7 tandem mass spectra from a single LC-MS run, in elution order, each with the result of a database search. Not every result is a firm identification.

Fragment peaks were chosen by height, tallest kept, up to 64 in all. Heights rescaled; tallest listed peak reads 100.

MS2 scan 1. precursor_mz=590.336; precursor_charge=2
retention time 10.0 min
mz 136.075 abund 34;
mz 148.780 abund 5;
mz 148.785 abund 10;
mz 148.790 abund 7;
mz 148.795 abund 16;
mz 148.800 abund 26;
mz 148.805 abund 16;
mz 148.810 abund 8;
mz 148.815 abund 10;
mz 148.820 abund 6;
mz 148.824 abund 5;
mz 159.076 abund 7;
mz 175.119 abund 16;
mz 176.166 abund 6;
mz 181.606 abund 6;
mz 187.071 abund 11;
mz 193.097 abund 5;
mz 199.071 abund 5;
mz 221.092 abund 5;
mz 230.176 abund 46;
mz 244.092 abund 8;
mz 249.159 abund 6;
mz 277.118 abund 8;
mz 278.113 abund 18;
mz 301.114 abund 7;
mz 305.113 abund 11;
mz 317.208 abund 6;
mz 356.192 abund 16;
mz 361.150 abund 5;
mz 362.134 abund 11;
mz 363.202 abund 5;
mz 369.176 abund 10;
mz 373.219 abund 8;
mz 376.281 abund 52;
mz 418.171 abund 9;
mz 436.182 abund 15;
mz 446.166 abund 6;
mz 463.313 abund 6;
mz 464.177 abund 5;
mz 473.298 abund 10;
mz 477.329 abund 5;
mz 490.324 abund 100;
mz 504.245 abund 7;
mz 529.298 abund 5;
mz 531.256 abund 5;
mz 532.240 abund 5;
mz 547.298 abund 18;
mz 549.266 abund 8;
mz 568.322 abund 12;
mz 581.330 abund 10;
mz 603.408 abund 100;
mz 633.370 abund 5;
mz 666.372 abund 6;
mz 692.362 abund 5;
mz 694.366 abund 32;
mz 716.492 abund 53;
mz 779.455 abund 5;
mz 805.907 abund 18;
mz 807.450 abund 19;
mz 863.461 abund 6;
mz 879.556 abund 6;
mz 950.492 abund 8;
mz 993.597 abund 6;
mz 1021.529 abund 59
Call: GEGGYLLNK(tmt)
Probability: 99%
Peak labels:
376.281: y1+
490.324: y2+
603.408: y3+
716.492: y4+
879.556: y5+
993.597: y7+
187.071: b2+
244.092: b3+
301.114: b4+
464.177: b5+
473.298: y2-NH3+
446.166: b5-H2O+
159.076: a2+
436.182: a5+
581.330: p-H2O++
193.097: int. GY-CO
221.092: int. GY
278.113: int. GGY
136.075: Imm-Y

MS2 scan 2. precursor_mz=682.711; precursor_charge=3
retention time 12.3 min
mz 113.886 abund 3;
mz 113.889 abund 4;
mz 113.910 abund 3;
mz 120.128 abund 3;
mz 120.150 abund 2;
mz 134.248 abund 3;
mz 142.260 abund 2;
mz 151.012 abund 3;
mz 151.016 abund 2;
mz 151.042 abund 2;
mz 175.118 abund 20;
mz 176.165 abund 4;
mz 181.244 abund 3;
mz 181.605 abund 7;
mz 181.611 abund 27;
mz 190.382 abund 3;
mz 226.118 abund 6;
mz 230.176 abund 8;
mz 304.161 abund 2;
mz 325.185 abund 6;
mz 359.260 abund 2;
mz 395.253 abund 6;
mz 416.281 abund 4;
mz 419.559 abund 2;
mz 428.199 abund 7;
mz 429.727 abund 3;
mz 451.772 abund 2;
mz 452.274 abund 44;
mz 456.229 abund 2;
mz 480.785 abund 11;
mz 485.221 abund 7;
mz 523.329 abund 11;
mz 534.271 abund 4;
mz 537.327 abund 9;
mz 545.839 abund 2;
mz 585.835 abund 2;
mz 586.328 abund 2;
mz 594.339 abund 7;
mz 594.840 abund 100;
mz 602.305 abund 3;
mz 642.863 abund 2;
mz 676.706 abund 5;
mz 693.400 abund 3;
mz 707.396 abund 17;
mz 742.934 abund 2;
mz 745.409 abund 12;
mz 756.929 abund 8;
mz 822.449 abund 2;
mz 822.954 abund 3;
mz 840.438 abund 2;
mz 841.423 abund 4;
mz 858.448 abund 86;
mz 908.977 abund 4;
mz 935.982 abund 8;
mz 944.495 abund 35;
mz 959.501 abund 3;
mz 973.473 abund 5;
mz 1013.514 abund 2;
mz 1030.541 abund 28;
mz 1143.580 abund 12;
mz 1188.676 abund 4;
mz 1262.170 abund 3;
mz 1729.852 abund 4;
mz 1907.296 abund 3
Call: (tmt)-SK(tmt)NN(deam)GIDPQVMVER
Probability: 80%
Runners-up: (tmt)-SK(tmt)N(deam)NGIDPQVMVER - 15%
These differ only in where the modification sits.
Peak labels (top candidate):
175.118: y1+
304.161: y2+
534.271: y4+
858.448: y7+
429.727: y7++
973.473: y8+
1143.580: y10+
452.274: b4++
480.785: b5++
537.327: b6++
1188.676: b7+
594.840: b7++
707.396: b9++
756.929: b10++
822.449: b11++
840.438: y7-H2O+
841.423: y7-NH3+
585.835: b7-H2O++
586.328: b7-NH3++
676.706: p-H2O+++
226.118: int. PQ
456.229: int. PQVM
822.954: b11++ 13C

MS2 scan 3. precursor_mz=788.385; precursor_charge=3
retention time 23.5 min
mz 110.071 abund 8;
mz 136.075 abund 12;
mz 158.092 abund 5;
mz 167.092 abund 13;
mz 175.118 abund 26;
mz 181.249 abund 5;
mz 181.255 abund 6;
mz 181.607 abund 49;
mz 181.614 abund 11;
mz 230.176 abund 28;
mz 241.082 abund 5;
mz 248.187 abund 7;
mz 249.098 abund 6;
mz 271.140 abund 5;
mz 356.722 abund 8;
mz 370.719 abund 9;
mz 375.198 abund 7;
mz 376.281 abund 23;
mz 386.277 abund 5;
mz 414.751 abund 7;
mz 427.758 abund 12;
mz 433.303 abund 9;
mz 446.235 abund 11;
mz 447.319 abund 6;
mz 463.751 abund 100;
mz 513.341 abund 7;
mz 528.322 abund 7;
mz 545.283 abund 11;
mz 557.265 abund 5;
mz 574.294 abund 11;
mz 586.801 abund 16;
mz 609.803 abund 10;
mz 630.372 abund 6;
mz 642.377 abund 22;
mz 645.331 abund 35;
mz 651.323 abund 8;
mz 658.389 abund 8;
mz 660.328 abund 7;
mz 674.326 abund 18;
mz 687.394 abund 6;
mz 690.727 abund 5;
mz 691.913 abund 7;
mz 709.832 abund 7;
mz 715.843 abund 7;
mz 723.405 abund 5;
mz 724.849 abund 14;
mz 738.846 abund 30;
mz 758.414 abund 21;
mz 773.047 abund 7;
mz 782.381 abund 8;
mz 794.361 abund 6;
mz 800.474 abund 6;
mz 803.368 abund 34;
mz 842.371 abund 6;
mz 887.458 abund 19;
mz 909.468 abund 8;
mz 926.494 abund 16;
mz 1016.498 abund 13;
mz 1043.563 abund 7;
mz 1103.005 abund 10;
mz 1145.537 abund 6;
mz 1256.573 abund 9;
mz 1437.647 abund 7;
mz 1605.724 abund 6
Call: (tmt)-RPGAEADYT(fo)EEEIAQAAER
Probability: 90%
Peak labels:
175.118: y1+
375.198: y3+
446.235: y4+
574.294: y5+
645.331: y6+
758.414: y7+
887.458: y8+
1016.498: y9+
1145.537: y10+
1437.647: y12+
386.277: b1+
370.719: b5++
926.494: b7+
463.751: b7++
545.283: b8++
609.803: b9++
674.326: b10++
738.846: b11++
1605.724: b12+
803.368: b12++
158.092: y1-NH3+
557.265: y5-NH3+
1256.573: y11-H2O+
723.405: b5-NH3+
909.468: b7-NH3+
794.361: b12-H2O++
782.381: p-H2O+++
271.140: int. AQA
136.075: Imm-Y

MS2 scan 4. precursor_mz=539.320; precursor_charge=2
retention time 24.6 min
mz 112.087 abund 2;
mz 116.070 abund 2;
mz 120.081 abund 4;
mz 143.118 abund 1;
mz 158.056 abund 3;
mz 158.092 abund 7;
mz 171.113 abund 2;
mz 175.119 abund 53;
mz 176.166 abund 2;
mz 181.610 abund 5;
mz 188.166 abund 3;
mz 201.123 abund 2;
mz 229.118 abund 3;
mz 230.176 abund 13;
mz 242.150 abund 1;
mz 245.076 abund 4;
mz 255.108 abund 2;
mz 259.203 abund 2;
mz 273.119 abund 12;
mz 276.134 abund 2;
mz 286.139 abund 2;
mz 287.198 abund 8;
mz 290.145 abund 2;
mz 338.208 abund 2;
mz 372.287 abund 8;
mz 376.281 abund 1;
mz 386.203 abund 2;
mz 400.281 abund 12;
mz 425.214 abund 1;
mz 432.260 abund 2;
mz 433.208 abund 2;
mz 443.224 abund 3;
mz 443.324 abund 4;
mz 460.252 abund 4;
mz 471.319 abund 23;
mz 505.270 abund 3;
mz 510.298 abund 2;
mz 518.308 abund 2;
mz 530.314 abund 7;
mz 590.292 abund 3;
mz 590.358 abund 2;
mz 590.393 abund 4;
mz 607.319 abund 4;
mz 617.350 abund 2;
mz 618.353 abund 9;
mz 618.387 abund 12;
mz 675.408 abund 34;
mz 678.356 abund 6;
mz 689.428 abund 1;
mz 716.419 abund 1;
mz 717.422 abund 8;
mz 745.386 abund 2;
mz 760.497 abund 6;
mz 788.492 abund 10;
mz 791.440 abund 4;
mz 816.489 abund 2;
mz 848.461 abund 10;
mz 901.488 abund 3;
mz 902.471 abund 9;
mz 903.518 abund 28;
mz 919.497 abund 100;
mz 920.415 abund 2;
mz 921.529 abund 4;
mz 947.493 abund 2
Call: (tmt)-GLAFGLDR
Probability: 99%
Peak labels:
175.119: y1+
290.145: y2+
460.252: y4+
607.319: y5+
678.356: y6+
791.440: y7+
400.281: b2+
471.319: b3+
618.387: b4+
675.408: b5+
788.492: b6+
903.518: b7+
158.092: y1-NH3+
273.119: y2-NH3+
386.203: y3-NH3+
443.224: y4-NH3+
590.292: y5-NH3+
372.287: a2+
443.324: a3+
590.393: a4+
760.497: a6+
530.314: p-H2O++
143.118: int. GL-CO
171.113: int. GL
201.123: int. LD-CO
229.118: int. LD
276.134: int. AFG
286.139: int. GLD
433.208: int. FGLD
112.087: Imm-R-NH3
120.081: Imm-F

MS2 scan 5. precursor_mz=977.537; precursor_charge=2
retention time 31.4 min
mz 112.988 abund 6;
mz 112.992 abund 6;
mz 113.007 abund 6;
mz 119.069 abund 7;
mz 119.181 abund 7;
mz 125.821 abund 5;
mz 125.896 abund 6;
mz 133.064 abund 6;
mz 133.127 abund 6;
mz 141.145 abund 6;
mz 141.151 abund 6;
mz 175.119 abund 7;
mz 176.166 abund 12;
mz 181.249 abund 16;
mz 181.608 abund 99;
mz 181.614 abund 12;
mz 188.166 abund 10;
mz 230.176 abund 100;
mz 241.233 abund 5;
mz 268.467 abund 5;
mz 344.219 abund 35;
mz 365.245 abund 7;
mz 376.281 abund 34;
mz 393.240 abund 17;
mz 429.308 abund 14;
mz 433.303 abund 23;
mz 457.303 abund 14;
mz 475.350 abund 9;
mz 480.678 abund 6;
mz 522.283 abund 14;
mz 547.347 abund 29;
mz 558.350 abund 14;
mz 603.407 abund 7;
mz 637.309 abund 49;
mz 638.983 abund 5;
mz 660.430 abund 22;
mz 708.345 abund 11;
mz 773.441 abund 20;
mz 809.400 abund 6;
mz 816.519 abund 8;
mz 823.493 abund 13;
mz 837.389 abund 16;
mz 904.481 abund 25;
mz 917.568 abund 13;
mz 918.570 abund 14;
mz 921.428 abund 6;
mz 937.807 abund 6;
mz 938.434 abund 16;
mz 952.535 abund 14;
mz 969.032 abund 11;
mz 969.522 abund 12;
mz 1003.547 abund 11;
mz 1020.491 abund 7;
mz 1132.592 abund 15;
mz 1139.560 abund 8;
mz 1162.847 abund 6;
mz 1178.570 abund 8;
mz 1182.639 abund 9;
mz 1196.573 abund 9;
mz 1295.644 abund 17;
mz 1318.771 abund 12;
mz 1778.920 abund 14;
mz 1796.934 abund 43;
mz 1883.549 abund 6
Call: (tmt)-YEDAETVTGVINGK(tmt)
Probability: 99%
Peak labels:
376.281: y1+
433.303: y2+
547.347: y3+
660.430: y4+
816.519: y6+
917.568: y7+
393.240: b1+
522.283: b2+
637.309: b3+
708.345: b4+
837.389: b5+
938.434: b6+
365.245: a1+
809.400: a5+
969.032: p-NH3++
918.570: y7+ 13C

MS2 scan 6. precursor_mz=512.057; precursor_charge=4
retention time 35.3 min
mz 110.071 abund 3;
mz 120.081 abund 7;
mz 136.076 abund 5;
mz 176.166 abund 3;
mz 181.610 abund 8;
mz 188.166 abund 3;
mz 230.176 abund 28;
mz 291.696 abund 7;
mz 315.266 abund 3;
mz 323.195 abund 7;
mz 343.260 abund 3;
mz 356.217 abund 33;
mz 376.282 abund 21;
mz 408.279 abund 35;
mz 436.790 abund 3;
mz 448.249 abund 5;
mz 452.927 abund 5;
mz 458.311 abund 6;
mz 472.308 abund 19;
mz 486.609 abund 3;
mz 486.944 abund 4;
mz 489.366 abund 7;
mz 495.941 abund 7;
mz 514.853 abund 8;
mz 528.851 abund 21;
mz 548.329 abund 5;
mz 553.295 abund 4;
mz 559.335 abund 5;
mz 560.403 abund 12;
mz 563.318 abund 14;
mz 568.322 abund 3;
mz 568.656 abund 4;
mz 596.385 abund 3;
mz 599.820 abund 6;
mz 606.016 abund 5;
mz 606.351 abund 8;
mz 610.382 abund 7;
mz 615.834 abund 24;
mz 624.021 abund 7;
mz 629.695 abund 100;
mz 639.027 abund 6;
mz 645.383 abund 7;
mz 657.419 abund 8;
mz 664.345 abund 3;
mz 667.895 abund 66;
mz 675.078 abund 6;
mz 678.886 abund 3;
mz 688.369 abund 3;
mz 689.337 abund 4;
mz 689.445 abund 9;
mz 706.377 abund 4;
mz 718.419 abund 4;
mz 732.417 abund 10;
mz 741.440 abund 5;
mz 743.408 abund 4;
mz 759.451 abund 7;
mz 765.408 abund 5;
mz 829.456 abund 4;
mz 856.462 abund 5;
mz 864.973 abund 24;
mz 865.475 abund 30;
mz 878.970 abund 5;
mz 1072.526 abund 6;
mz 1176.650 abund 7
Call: (tmt)-LK(tmt)DGALYDEALK(tmt) with a sodium ion in place of a proton (+21.982 Da); the site is not settled
Probability: 90%
Peak labels:
376.282: y1+
489.366: y2+
560.403: y3+
356.217: y4++
615.834: y9++
568.322: y11+++
343.260: b1+
408.279: b3++
436.790: b4++
472.308: b5++
528.851: b6++
610.382: b7++
667.895: b8++
743.408: b9++
664.345: y10-H2O++
315.266: a1+
136.076: Imm-Y
568.656: y11+++ 13C

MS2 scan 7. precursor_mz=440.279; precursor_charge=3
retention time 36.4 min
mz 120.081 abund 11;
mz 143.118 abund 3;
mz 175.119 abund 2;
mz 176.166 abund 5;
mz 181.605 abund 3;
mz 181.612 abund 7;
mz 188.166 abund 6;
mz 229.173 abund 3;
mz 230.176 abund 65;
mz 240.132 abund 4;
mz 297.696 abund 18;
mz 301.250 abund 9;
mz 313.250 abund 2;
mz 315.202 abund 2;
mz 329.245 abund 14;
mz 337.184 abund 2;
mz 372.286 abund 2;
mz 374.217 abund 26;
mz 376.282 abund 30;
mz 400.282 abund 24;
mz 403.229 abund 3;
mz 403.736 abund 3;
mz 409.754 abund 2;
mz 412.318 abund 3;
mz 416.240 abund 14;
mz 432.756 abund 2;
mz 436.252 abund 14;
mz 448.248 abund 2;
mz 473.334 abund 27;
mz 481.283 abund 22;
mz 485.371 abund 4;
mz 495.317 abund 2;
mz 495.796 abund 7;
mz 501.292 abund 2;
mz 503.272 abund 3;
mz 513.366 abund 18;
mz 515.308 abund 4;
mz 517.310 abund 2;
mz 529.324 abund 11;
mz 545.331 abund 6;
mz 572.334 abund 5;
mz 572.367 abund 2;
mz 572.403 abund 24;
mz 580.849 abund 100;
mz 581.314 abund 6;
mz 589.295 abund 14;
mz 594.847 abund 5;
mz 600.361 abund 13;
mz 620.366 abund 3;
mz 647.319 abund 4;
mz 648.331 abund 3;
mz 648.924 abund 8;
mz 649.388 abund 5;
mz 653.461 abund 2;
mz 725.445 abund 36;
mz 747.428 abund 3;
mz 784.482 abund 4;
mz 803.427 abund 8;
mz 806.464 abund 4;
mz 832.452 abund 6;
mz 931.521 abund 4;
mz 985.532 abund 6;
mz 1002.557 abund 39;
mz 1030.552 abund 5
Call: (tmt)-VALPDVPK(tmt) with a sodium ion in place of a proton (+21.982 Da); the site is not settled
Probability: 90%
Peak labels:
376.282: y1+
473.334: y2+
572.403: y3+
806.464: y5+
403.736: y5++
495.796: y7++
329.245: b1+
400.282: b2+
513.366: b3+
747.428: b5+
301.250: a1+
372.286: a2+
485.371: a3+

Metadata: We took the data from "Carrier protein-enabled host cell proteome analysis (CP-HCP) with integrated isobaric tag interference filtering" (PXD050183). The sample comes from Escherichia coli. Experimental condition: strain: DH5-alpha; material: cell lysate digest; medium: LB broth. The digestion used trypsin. Which instrument and fragmentation? Orbitrap Fusion and HCD.